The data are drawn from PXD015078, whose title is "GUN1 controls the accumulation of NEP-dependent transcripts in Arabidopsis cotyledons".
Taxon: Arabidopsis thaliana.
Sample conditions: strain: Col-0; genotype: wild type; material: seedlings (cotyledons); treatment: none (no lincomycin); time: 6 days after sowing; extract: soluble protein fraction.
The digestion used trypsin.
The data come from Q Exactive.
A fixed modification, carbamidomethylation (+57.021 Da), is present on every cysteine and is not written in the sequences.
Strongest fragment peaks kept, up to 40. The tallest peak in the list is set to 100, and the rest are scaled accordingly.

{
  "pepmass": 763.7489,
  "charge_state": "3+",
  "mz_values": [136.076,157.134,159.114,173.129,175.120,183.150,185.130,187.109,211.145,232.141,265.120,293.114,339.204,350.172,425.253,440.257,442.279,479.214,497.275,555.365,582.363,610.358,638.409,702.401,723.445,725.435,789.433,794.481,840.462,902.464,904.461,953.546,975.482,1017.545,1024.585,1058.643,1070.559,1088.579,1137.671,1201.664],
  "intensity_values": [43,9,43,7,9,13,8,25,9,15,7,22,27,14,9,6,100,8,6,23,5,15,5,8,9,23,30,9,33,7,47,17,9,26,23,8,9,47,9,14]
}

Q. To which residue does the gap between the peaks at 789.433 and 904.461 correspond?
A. Measured gap 115.028 versus residue mass 115.027: a match to aspartate (D).

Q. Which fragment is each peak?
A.
136.08: imm. Y
157.13: int(IA-CO)
159.11: a2
175.12: y1
183.15: int(PL-CO)
185.13: int(IA)
187.11: b2
211.15: int(PL)
232.14: y2
265.12: int(YE-CO)
293.11: int(YE)
339.20: int(PLQ)
350.17: b3
425.25: y4-NH3
442.28: y4
479.21: b4
497.28: int(PLQTG)
555.37: y5
610.36: int(PLQTGL)
702.40: y6
725.44: y7-CH4SO
789.43: y7
840.46: y8-CH4SO
904.46: y8
953.55: y9-CH4SO
975.48: b9
1017.55: y9
1024.59: y10-CH4SO
1070.56: b10-H2O
1088.58: b10
1137.67: y11-CH4SO
1201.66: b11

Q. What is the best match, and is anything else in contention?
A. SVYEPLQTGLIAIDSM(ox)IPIGR (high, 99%)